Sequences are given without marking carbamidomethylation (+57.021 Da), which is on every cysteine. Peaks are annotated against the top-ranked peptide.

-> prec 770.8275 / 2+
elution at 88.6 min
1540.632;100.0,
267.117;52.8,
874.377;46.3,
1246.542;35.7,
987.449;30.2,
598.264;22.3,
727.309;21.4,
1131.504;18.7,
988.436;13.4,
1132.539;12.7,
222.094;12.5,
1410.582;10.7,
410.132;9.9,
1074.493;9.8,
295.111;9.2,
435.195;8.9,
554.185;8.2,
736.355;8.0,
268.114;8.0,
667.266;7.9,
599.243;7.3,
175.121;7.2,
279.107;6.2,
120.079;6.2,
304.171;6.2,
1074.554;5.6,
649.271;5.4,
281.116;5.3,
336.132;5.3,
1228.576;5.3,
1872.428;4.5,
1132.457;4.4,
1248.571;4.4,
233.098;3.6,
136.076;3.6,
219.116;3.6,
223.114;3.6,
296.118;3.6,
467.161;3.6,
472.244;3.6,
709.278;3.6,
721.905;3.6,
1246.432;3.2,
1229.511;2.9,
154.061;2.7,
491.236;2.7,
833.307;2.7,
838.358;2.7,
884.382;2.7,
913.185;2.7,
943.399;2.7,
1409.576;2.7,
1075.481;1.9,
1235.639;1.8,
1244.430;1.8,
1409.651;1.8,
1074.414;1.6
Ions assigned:
| m/z | ion |
|---|---|
| 175.121 | y1 +R |
| 435.195 | y3 +ME |
| 598.264 | y4 +Y |
| 727.309 | y5 +E |
| 874.377 | y6 +F |
| 987.449 | y7 +L |
| 1074.493 | y8 +S |
| 1131.504 | y9 +G |
| 1246.542 | y10 +D |
| 1409.576 | y11 +Y |
| 295.111 | b2 +MY |
| 410.132 | b3 +D |
| 467.161 | b4 +G |
| 554.185 | b5 +S |
| 667.266 | b6 +L |
| 943.399 | b8 +FE |
| 1229.511 | y10-17 |
| 649.271 | b6-18 |
| 267.117 | a2 |
| 120.079 | immonium F |
| 136.076 | immonium Y |
First choice: MYDGSLFEYMER, probability 0.99
Mods: none
Mass error: +2.0 ppm
Intensity explained: 54%
Bond coverage: 10 of 11
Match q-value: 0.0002
Observed mass: 1539.640 Da
Residues the ladder does not order: M10-E11

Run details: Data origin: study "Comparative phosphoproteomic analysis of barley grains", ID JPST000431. The sample: organism: Hordeum vulgare; material: seed embryo; extract: phosphopeptide enrichment (HAMMOC). Digestion was done with trypsin. The instrument was TripleTOF 5600.